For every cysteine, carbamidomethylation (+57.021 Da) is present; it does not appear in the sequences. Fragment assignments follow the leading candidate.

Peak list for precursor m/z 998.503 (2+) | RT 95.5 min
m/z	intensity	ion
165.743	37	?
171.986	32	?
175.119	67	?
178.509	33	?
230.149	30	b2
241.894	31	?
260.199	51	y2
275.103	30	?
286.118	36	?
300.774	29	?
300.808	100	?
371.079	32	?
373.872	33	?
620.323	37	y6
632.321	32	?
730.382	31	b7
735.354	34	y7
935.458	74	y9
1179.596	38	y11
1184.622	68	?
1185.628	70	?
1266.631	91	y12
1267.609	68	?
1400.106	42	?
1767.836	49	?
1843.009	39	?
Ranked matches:
* TKGDNTISLMSIDSGSEIK (0.90)
PTMs: none
Molecular formula: C82H142N22O33S
Bond coverage: 7 of 18
Measured neutral mass: 1994.991 Da

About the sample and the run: The sample comes from Rattus norvegicus. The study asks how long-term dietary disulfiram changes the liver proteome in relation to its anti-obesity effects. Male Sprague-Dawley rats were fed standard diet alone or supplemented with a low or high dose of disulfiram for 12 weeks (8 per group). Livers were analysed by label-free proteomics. Sample conditions: strain: Sprague-Dawley; material: liver; treatment: none (standard diet alone); dose: 0 mg/kg body weight; medium: standard diet; time: 12 weeks. The sample was digested using trypsin. The instrument in this experiment was Q Exactive; ions were fragmented by HCD.